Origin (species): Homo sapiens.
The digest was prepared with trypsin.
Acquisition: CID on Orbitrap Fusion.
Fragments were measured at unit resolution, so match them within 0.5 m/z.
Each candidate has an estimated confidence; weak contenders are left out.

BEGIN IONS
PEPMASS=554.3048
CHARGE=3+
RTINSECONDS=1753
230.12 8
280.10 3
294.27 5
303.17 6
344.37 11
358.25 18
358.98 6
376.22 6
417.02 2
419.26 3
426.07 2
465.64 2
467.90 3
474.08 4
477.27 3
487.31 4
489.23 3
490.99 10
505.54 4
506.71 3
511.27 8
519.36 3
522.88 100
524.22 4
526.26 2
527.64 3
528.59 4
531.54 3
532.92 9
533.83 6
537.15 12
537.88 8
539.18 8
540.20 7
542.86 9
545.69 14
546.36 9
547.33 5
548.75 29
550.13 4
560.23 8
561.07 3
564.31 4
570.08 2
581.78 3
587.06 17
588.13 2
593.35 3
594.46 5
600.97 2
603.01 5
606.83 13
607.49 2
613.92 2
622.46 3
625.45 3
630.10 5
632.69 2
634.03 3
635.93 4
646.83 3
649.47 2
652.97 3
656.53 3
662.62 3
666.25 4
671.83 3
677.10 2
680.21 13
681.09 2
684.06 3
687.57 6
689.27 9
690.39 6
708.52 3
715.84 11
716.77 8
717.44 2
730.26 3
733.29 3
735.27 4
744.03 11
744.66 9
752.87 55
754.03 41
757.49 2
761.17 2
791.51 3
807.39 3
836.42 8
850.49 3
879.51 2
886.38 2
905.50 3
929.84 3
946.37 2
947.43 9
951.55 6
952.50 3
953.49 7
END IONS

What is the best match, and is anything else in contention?
- [+229.1629]-K[+229.1629]QPC[+57.0215]EAWAGR - confident

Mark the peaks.
y3 (303.17); y4 (489.23); y5 (560.23); y6 (689.27); y8 (946.37); b2 2+ (358.25); b6 2+ (587.06); b7 2+ (680.21); b8 2+ (715.84); b9 2+ (744.03); y5 iso1 (561.07)

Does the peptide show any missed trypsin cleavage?
Cleavage was missed after K1, for a total of 1.

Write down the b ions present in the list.
b2, b6, b7, b8 and b9.

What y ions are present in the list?
y3, y4, y5, y6 and y8.